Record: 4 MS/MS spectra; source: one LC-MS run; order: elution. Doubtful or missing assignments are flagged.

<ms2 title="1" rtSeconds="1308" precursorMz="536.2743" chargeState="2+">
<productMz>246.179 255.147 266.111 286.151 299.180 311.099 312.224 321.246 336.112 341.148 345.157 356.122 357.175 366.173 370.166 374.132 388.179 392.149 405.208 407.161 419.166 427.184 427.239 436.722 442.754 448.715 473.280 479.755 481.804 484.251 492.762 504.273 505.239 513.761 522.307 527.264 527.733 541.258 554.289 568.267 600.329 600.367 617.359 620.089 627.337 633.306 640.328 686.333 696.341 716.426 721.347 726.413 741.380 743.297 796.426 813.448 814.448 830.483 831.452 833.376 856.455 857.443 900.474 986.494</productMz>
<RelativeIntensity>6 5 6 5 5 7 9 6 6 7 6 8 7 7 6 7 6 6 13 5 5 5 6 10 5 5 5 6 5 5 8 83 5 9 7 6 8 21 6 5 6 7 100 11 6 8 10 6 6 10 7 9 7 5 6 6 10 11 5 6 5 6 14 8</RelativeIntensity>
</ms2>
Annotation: 405.21 y3 +TER | 504.27 y4 +V | 617.36 y5 +I | 716.43 y6 +V | 830.48 y7 +N | 356.12 b4 | 568.27 b6 +VI | 286.15 y2-H2O | 388.18 y3-NH3 | 600.33 y5-NH3 | 813.45 y7-NH3 | 900.47 y8-NH3 | 527.26 precursor-H2O(2+) | 312.22 internal VIV
Top candidate: D(-h2o)GSNVIVTER
ID confidence: 85%
Chemical formula: C44H74N14O17

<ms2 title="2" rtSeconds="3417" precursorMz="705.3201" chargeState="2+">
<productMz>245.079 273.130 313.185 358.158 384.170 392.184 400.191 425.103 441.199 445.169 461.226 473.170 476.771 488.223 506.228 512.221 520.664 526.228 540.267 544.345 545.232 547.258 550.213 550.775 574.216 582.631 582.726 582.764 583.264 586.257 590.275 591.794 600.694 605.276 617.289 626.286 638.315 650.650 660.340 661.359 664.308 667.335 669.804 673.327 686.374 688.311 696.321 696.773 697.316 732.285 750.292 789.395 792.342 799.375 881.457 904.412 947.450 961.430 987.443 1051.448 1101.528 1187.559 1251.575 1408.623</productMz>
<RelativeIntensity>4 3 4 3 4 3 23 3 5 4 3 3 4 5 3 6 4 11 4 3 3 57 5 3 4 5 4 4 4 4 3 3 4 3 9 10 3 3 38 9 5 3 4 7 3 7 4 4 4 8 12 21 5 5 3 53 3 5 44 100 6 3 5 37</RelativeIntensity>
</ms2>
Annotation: 400.19 y3 +QD(-h2o)R | 547.26 y4 +F | 660.34 y5 +L | 789.40 y6 +E | 904.41 y7 +D | 1051.45 y8 +M(ox) | 526.23 y8(2+) | 582.76 y9(2+) +I | 1251.58 y10 +S | 626.29 y10(2+) | 669.80 y11(2+) +S | 506.23 b5 | 750.29 b7 +DE | 1187.56 y10-CH4SO | 617.29 y10-H2O(2+) | 488.22 b5-H2O | 732.29 b7-H2O | 799.38 b8-CH4SO | 696.32 precursor-H2O(2+) | 358.16 internal DEL | 583.26 y9(2+) M+1
Top candidate: ASSIM(ox)DELFQD(-h2o)R
ID confidence: 85%
Chemical formula: C59H92N16O22S

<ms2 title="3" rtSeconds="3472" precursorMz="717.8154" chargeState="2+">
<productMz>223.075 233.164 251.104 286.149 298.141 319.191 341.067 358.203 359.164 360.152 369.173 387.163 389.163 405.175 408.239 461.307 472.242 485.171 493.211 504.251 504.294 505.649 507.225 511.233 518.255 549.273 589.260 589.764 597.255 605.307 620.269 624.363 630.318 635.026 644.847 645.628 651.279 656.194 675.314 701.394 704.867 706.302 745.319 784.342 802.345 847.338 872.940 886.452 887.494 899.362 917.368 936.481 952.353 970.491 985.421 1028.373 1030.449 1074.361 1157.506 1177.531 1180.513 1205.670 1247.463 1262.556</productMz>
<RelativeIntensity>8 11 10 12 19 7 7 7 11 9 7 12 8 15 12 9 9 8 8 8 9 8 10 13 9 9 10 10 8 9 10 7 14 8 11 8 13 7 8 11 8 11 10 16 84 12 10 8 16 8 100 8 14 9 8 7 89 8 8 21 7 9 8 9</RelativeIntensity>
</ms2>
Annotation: 286.15 y2 +E(-h2o)R | 745.32 y6 | 802.35 y7 +G | 917.37 y8 +D | 1030.45 y9 +L | 1177.53 y10 +F | 589.26 y10(2+) | 405.18 b3 +EQF | 518.26 b4 +L | 784.34 y7-H2O | 899.36 y8-H2O | 387.16 b3-H2O | 589.76 y10(2+) M+1
Top candidate: EQFLDGDGWTE(-h2o)R
ID confidence: 45%
Could also be: EQFLDGD(-h2o)GWTER - 25%; EQFLDGDGWT(-h2o)ER - 20%
These differ only in where the modification sits.

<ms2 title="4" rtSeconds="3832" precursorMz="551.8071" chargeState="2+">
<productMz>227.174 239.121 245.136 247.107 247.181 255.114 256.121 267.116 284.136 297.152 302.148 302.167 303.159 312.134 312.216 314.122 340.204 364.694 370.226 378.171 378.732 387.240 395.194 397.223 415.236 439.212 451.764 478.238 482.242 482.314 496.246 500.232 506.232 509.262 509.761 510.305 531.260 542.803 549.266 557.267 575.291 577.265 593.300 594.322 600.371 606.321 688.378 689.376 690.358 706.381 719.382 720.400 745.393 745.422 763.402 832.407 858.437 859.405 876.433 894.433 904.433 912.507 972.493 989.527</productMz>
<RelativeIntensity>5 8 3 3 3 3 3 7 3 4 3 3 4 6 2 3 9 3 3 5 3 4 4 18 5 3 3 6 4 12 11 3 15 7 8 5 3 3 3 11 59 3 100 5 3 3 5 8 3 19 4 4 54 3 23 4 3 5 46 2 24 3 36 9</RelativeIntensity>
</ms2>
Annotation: no assignments
Top candidate: no reliable match

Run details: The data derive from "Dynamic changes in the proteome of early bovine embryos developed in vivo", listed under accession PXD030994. The biological source of the sample is Bos taurus. Embryo pools lysed, reduced, alkylated and Trypsin/LysC digested with PreOmics iST kit; one embryo-equivalent (~300 ng) on Aurora C18 nanoLC column, 120 min gradient, timsTOF Pro DDA-PASEF; spectral counting quantification. Recorded for this sample: strain: Holstein (donor dams); material: pooled embryos; setting: developed in vivo; time: 8-12 cell stage. Peptides were produced with trypsin as the protease. Acquisition was done on timsTOF Pro.